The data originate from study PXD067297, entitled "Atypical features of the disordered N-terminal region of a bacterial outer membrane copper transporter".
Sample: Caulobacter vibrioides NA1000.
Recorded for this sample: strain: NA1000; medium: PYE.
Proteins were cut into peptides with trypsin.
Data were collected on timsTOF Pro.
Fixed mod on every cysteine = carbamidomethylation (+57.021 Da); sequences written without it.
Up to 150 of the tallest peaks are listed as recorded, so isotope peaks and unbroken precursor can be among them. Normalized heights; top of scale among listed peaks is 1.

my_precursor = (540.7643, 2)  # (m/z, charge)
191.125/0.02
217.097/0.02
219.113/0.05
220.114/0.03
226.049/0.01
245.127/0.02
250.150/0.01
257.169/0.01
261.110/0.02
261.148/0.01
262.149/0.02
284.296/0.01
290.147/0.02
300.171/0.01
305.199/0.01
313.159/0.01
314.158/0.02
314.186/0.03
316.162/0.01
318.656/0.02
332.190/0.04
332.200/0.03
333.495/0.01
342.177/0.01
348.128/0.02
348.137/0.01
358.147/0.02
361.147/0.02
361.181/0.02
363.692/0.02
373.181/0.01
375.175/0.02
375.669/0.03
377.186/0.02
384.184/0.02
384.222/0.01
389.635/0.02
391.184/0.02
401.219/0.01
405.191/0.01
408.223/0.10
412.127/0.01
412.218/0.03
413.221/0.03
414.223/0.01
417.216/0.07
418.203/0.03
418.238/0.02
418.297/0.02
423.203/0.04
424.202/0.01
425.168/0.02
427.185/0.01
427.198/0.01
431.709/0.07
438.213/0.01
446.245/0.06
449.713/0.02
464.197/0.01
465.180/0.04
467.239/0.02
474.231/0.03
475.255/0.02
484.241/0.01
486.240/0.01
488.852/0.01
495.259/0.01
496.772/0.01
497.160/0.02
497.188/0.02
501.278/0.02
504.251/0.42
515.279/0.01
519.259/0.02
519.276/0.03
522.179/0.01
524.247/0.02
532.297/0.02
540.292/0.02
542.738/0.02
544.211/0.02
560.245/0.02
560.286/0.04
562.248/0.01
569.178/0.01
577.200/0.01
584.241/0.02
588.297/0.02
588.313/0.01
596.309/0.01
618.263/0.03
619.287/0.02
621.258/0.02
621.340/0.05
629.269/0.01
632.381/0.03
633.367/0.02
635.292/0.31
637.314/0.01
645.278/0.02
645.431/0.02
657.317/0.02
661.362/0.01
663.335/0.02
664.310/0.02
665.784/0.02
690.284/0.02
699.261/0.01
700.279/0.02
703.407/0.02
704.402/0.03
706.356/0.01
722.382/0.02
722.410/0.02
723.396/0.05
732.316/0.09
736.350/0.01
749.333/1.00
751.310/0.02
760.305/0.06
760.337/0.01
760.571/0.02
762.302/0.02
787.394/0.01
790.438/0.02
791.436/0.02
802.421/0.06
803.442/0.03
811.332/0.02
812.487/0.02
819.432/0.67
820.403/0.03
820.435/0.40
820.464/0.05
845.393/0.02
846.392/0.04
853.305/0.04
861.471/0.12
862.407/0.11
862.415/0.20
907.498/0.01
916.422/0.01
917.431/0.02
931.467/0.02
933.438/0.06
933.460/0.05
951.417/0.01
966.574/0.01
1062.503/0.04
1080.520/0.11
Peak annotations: 417.216 (y(3) +NQR), 504.251 (y(4) +S), 635.292 (y(5) +M), 749.333 (y(6) +N), 375.175 (y(6) 2+), 862.415 (y(7) +I), 431.709 (y(7) 2+), 933.460 (y(8) +A), 467.239 (y(8) 2+), 219.113 (b(2) +FA), 332.200 (b(3) +I), 446.245 (b(4) +N), 664.310 (b(6) +MS), 486.240 (y(4)-H2O), 618.263 (y(5)-NH3), 732.316 (y(6)-NH3), 845.393 (y(7)-NH3), 423.203 (y(7)-NH3 2+), 916.422 (y(8)-NH3), 314.186 (b(3)-H2O), 560.245 (b(5)-NH3), 760.337 (b(7)-H2O), 1080.520 (precursor)
Ranking:
1. FAINMSNQR - 99%
Formula: C45H73N15O14S | Monoisotopic mass: 1079.5182 Da | Matched intensity: 41% | Bonds covered: 6 of 8 | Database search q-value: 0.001 | Protein: Fructose-1,6-bisphosphatase class 1 (fbp, Q9A8G9) | Protein positions: 207-215 | Organism: Caulobacter vibrioides | Termini: one end was not made by the enzyme | Order taken from the database: N7-R9